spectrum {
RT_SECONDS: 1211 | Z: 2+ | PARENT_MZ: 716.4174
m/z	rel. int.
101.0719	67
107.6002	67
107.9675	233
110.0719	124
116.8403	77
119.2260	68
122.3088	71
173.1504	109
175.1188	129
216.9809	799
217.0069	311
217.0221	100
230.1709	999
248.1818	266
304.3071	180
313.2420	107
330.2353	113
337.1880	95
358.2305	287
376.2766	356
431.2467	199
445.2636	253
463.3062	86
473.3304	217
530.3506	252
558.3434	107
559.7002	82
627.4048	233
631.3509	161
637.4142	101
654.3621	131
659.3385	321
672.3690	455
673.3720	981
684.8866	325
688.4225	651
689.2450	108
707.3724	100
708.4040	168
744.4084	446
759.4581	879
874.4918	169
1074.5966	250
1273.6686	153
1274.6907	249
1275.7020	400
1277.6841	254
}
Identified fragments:
  101.0719 immonium Q
  230.1709 tag ion
  330.2353 a1
  358.2305 b1
  376.2766 y1
  445.2636 b2
  463.3062 y2
  530.3506 a3
  558.3434 b3
  673.3720 b4
  688.4225 y4
  744.4084 b5
  759.4581 y5
  874.4918 y6
  1074.5966 y8
Shortlist:
#1 (+229.16)-QSIDAPQSK(+229.16) [99%]
Modified residues: a TMT 6/10/11-plex tag on the N-terminus and a TMT 6/10/11-plex tag on K9
Molecular formula: C56[13C]8H108N14[15N]2O20
Explained intensity: 48%
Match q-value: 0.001
Source protein: 2,4-dienoyl-CoA reductase [(3E)-enoyl-CoA-producing], mitochondrial (Decr1, Q64591)
Species: Rattus norvegicus

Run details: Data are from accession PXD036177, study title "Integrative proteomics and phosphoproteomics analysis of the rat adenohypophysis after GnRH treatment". Species sampled: Rattus norvegicus. Experimental condition: material: adenohypophysis; multiplexed conditions: negative control and GnRH (gonadorelin) treated. Cleavage enzyme: trypsin. Fragmentation by HCD; spectra measured on Q Exactive HF.